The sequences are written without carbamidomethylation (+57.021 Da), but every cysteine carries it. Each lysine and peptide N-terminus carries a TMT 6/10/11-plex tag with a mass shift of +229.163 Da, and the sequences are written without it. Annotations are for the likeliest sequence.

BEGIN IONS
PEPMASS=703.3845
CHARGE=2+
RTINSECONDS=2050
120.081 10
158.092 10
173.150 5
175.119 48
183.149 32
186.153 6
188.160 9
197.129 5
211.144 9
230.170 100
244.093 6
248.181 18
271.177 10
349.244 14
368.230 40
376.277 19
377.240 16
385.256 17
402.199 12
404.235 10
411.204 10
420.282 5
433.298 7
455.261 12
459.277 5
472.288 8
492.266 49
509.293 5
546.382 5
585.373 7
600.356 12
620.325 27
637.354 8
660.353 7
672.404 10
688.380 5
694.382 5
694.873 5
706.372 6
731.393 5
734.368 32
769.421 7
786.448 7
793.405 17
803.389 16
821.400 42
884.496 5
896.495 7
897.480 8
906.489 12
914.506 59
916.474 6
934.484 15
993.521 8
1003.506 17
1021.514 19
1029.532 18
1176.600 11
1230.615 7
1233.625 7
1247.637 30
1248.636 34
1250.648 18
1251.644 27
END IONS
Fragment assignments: Imm-F at 120.081, y1-NH3 at 158.092, y1 at 175.119, internal-PI-CO at 183.149, internal-PI at 211.144, cleaved tag at 230.170, internal-DQ at 244.093, y2-NH3 at 271.177, a1 at 349.244, y3-NH3 at 368.230, b1 at 377.240, y3 at 385.256, internal-NSLS at 402.199, y4-NH3 at 455.261, y4 at 472.288, b2 at 492.266, y5 at 585.373, b3 at 620.325, y6 at 672.404, precursor-H2O 2+ at 694.382, precursor-NH3 2+ at 694.873, a4 at 706.372, b4 at 734.368, y7-NH3 at 769.421, y7 at 786.448, a5 at 793.405, b5-H2O at 803.389, b5 at 821.400, y8-H2O at 896.495, y8-NH3 at 897.480, a6 at 906.489, y8 at 914.506, b6-H2O at 916.474, b6 at 934.484, a7 at 993.521, b7-H2O at 1003.506, b7 at 1021.514, y9 at 1029.532
Likeliest peptide: FDQNSLSPIR (confidence 99%)
Mods: only the fixed ones
Theoretical neutral mass: 1404.7564 Da
Precursor error: -1.4 ppm
Bonds covered: 8 of 9
Neutral mass: 1404.754 Da

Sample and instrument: This sample is of Rattus norvegicus origin. Recorded for this sample: material: whole brain. The digestion used trypsin. MS2 spectra: HCD, acquired on Orbitrap Fusion.